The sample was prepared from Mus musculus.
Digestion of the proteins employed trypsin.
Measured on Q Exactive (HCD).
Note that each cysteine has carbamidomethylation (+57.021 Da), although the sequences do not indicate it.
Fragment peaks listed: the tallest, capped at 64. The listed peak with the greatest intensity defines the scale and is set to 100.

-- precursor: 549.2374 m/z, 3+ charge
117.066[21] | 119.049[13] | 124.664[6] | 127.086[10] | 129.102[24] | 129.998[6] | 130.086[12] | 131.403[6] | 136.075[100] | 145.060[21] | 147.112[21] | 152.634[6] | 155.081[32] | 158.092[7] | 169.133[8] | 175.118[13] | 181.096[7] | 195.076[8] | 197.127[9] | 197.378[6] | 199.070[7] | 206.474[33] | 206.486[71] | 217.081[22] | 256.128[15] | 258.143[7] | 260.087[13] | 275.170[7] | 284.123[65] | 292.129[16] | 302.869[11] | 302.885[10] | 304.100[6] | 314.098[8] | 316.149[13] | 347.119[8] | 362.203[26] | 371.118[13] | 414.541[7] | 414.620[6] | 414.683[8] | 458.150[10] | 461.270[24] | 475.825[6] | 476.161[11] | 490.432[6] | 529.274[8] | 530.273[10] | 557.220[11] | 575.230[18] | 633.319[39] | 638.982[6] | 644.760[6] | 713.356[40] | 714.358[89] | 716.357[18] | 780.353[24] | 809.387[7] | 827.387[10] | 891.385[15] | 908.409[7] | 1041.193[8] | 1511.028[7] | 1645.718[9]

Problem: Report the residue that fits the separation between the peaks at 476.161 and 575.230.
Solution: Taking the difference yields 99.069, in agreement with valine (V), residue mass 99.068.

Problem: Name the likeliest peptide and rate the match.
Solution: SGDSEVYQM[+15.9949]GDVSQK, 99%

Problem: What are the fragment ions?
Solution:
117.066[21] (a2) | 119.049[13] (n/a) | 124.664[6] (n/a) | 127.086[10] (n/a) | 129.102[24] (y1-H2O) | 129.998[6] (n/a) | 130.086[12] (y1-NH3) | 131.403[6] (n/a) | 136.075[100] (Y immonium) | 145.060[21] (b2) | 147.112[21] (y1) | 152.634[6] (n/a) | 155.081[32] (n/a) | 158.092[7] (n/a) | 169.133[8] (n/a) | 175.118[13] (n/a) | 181.096[7] (n/a) | 195.076[8] (n/a) | 197.127[9] (n/a) | 197.378[6] (n/a) | 199.070[7] (n/a) | 206.474[33] (n/a) | 206.486[71] (n/a) | 217.081[22] (n/a) | 256.128[15] (n/a) | 258.143[7] (y2-NH3) | 260.087[13] (b3) | 275.170[7] (y2) | 284.123[65] (n/a) | 292.129[16] (n/a) | 302.869[11] (n/a) | 302.885[10] (n/a) | 304.100[6] (n/a) | 314.098[8] (n/a) | 316.149[13] (int(SEV)) | 347.119[8] (b4) | 362.203[26] (y3) | 371.118[13] (n/a) | 414.541[7] (n/a) | 414.620[6] (n/a) | 414.683[8] (n/a) | 458.150[10] (b5-H2O) | 461.270[24] (y4) | 475.825[6] (n/a) | 476.161[11] (b5) | 490.432[6] (n/a) | 529.274[8] (n/a) | 530.273[10] (n/a) | 557.220[11] (b6-H2O) | 575.230[18] (b6) | 633.319[39] (y6) | 638.982[6] (n/a) | 644.760[6] (n/a) | 713.356[40] (n/a) | 714.358[89] (n/a) | 716.357[18] (y7-CH4SO) | 780.353[24] (y7) | 809.387[7] (n/a) | 827.387[10] (n/a) | 891.385[15] (y8-NH3) | 908.409[7] (y8) | 1041.193[8] (n/a) | 1511.028[7] (n/a) | 1645.718[9] (n/a)